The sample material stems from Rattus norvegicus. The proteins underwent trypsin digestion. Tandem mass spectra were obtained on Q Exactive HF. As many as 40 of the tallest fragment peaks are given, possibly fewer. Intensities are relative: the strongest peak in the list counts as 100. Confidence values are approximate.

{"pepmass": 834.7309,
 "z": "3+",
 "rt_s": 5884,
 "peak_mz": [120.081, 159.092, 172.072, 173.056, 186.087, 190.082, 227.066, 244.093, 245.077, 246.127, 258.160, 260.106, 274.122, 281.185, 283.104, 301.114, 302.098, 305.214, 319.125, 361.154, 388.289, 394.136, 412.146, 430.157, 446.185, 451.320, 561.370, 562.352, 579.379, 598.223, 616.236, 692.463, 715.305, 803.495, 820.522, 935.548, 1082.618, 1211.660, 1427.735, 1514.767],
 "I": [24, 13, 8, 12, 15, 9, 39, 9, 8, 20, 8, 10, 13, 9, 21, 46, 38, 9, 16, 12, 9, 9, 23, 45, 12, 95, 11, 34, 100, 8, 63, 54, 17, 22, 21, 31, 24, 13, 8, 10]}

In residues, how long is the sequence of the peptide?
The peptide has 18 residues.

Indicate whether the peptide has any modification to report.
The answer is yes: acetylation on the N-terminus, carbamidomethylation on C7 and a TMTpro tag on K18.

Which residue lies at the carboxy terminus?
Lysine, written K.

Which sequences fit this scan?
(+42.01)-SDGQWVC(+57.02)LSSEEFDQLQK(+304.21) (0.99)

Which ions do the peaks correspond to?
120.081 (imm F); 159.092 (imm W); 173.056 (DG internal); 186.087 (GQ internal); 227.066 (b(2)-H2O); 244.093 (DQ internal); 245.077 (b(2)); 246.127 (C(+57.02)L-CO internal); 260.106 (VC(+57.02) internal); 274.122 (C(+57.02)L internal); 301.114 (DGQ internal); 302.098 (b(3)); 305.214 (cleaved tag); 361.154 (C(+57.02)LS internal); 412.146 (b(4)-H2O); 430.157 (b(4)); 446.185 (WVC(+57.02) internal); 451.320 (y(1)); 561.370 (y(2)-H2O); 562.352 (y(2)-NH3); 579.379 (y(2)); 598.223 (b(5)-H2O); 616.236 (b(5)); 692.463 (y(3)); 715.305 (b(6)); 803.495 (y(4)-NH3); 820.522 (y(4)); 935.548 (y(5)); 1082.618 (y(6)); 1211.660 (y(7)); 1427.735 (y(9)); 1514.767 (y(10))

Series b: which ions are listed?
b2, b3, b4, b5 and b6.